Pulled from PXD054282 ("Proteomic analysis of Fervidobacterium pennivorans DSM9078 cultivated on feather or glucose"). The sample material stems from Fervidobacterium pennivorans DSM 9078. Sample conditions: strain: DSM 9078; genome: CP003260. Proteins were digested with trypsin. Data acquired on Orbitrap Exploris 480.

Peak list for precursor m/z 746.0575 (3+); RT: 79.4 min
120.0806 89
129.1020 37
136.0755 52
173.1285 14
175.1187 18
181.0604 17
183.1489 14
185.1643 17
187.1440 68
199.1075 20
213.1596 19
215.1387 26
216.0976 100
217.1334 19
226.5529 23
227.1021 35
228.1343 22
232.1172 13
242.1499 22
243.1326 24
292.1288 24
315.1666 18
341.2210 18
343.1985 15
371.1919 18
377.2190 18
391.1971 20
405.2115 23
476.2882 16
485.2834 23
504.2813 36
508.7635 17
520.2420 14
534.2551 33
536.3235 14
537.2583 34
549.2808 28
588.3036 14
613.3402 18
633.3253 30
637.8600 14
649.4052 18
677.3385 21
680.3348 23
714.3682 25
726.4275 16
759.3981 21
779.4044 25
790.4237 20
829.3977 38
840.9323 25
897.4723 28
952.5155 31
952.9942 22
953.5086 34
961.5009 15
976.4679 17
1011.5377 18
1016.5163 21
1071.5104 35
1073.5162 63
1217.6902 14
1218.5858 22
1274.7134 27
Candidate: SQVQLYNEGPDDKIITFLR
Conf.: 99%
Other candidates: n/a
Modified residues: none
Calculated monoisotopic mass: 2235.1535 Da
Mass error: -1.3 ppm
Share of listed intensity explained: 35%
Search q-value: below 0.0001
Protein: Glucose-6-phosphate isomerase (pgi, H9UDI4)
Organism: Fervidobacterium pennivorans
Precursor neutral mass: 2235.151 Da
Termini: one end was not made by the enzyme
Annotated peaks: b2 (216.0976), immonium F (120.0806), immonium Y (136.0755), internal VQLY (504.2813), y15++ (897.4723), y11 (1274.7134), y14++ (840.9323), internal QLY (405.2115), y16-NH3++ (952.9942), y13++ (759.3981), internal LYN (391.1971), b3 (315.1666), y1 (175.1187), y5 (649.4052), internal VQL (341.2210), y16++ (961.5009), y10 (1217.6902), internal LYNE (520.2420), y4 (536.3235), y11++ (637.8600)